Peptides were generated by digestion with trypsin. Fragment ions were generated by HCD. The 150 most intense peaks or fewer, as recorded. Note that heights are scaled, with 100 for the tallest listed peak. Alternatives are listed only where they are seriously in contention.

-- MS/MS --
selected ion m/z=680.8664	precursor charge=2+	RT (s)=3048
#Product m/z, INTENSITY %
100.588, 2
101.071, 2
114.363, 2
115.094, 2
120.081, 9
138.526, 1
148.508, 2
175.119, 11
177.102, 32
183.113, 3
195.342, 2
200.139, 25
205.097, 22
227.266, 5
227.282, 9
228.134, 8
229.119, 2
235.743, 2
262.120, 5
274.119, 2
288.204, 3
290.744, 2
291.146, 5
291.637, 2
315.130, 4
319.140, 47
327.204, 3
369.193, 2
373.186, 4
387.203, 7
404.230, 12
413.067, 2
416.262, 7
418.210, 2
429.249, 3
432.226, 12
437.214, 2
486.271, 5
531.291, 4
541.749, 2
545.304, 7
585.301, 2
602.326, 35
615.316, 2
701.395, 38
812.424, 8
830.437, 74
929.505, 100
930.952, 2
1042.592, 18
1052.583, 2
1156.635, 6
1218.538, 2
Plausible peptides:
#1 GFNIVEVGEQIR [99%]
Modifications: none
Molecular formula: C60H97N17O19
Theoretical neutral mass: 1359.7147 Da
Share of listed intensity explained: 87%
Cleavages seen: 10 of 11
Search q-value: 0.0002
Neutral mass: 1359.718 Da
Cleavage: one end was not made by the enzyme
Residues the ladder does not order: G1-F2
Peaks accounted for: y1 +R at 175.119, y2 +I at 288.204, y3 +Q at 416.262, y4 +E at 545.304, y5 +G at 602.326, y6 +V at 701.395, y7 +E at 830.437, y8 +V at 929.505, y9 +I at 1042.592, y10 +N at 1156.635, b2 +GF at 205.097, b3 +N at 319.140, b4 +I at 432.226, b5 +V at 531.291, y5-NH3 at 585.301, y7-H2O at 812.424, a2 at 177.102, a3 at 291.146, a4 at 404.230, int. NI-CO at 200.139, int. NI at 228.134, int. VE at 229.119, int. FN at 262.120, int. GEQ at 315.130, int. NIV at 327.204, imm Q at 101.071, imm F at 120.081